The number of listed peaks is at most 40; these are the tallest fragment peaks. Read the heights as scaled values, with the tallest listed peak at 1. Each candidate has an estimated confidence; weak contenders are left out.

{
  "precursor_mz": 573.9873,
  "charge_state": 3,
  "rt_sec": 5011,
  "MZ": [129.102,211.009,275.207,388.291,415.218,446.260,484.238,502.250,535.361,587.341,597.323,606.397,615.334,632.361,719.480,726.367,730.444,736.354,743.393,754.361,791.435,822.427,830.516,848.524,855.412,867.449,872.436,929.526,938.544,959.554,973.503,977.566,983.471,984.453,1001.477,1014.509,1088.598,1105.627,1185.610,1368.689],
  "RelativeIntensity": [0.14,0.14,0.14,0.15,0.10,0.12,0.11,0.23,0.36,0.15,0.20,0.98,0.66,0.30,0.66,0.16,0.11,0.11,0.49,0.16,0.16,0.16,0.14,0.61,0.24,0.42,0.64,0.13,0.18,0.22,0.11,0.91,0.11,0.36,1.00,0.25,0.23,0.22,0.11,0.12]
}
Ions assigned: 275.207 y2 | 388.291 y3 | 535.361 y4 | 606.397 y5 | 719.480 y6 | 848.524 y7 | 977.566 y8 | 1105.627 y9 | 415.218 b3 | 502.250 b4 | 615.334 b5 | 743.393 b6 | 872.436 b7 | 1001.477 b8 | 129.102 y1-H2O | 830.516 y7-H2O | 959.554 y8-H2O | 1088.598 y9-NH3 | 484.238 b4-H2O | 597.323 b5-H2O | 726.367 b6-NH3 | 855.412 b7-NH3 | 983.471 b8-H2O | 984.453 b8-NH3 | 587.341 a5
Ranked matches:
#1 K[Carboxymethyl]VESLQEEIAFLKK (0.70)
Measured neutral mass: 1718.940 Da

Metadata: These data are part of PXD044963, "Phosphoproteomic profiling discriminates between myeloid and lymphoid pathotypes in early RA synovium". Organism of origin: Homo sapiens. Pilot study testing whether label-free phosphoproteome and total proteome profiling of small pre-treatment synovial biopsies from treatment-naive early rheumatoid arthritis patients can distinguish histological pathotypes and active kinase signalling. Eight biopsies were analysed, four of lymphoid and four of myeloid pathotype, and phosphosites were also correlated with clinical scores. Frozen synovial tissue homogenised in 8 M urea with phosphatase inhibitors; 25 µg protein reduced, alkylated, trypsin digested; TiO2 phosphopeptide enrichment for phospho fraction; nanoLC (120 min gradient) on Q Exactive Plus, DDA top15, label-free. The sample: material: synovial tissue biopsy; clinical group: rheumatoid arthritis, lymphoid pathotype; treatment: none (treatment-naive); extract: total proteome. Digestion of the proteins employed trypsin.